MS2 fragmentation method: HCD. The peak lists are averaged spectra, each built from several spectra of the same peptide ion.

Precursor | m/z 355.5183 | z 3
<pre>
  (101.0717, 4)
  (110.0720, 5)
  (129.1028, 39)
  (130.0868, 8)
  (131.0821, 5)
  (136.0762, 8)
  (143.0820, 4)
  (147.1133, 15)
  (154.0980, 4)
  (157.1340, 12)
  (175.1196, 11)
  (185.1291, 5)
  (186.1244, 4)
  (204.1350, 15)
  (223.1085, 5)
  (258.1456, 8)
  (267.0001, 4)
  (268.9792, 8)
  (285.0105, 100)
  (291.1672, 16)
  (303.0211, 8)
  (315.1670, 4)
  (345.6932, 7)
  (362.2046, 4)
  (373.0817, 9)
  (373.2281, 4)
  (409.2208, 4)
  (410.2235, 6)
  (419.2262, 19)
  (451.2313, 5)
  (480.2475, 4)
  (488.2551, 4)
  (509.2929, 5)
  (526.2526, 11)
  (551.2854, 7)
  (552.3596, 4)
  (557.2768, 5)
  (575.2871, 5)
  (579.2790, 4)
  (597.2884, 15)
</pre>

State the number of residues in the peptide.
Its length is 11 residues.

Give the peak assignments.
147.1133 y1, 204.1350 y2, 291.1672 y3, 362.2046 y4, 419.2262 y5, 373.2281 b3, 488.2551 b4, 575.2871 b5, 129.1028 y1-H2O, 130.0868 y1-NH3, 186.1244 y2-H2O, 557.2768 b5-H2O

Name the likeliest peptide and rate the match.
KLMDSAGASGK
Est. probability: 0.99
Not ruled out: n/a

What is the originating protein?
Alpha-galactosidase (melA, P06720), residues 55 to 65.